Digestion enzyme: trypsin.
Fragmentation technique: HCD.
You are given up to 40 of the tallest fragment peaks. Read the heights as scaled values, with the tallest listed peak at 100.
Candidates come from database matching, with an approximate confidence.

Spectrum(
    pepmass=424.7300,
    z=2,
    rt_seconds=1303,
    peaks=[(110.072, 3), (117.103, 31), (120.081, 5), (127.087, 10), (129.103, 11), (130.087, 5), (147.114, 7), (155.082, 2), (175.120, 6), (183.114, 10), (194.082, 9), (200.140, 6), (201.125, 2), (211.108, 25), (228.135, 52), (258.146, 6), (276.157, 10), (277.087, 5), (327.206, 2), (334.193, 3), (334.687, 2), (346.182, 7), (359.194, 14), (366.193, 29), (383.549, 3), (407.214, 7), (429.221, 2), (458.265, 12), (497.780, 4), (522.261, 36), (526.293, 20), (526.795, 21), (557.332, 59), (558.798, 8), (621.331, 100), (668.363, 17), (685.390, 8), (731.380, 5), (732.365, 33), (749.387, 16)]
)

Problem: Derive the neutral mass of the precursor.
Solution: In daltons, 847.445, from (m/z − 1.00728) × 2.

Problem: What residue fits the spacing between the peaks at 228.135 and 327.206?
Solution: The residue mass of valine (V) is 99.068, which matches the gap of 99.071.

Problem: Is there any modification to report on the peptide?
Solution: Yes. The peptide carries the following: oxidation on M5.

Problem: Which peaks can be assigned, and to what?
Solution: 129.103 -> y1-H2O; 130.087 -> y1-NH3; 147.114 -> y1; 200.140 -> a2; 211.108 -> b2-NH3; 228.135 -> b2; 258.146 -> y2-H2O; 276.157 -> y2; 277.087 -> internal-M(ox)E; 327.206 -> b3; 346.182 -> internal-VVM(ox); 359.194 -> y3-CH4SO; 366.193 -> y6-H2O++; 458.265 -> y4-CH4SO; 522.261 -> y4; 557.332 -> y5-CH4SO; 621.331 -> y5; 685.390 -> y6-CH4SO; 731.380 -> y6-H2O; 732.365 -> y6-NH3; 749.387 -> y6

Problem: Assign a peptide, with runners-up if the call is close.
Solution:
- VQVVM(ox)EK [0.90]

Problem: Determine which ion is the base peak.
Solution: m/z 621.331, ion y5, the last 5 residues (VVMEK), charge 1+.

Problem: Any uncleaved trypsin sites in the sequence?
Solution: None.

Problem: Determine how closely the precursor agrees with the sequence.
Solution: The calculated m/z comes out at 424.7309, for an error of -2.2 ppm.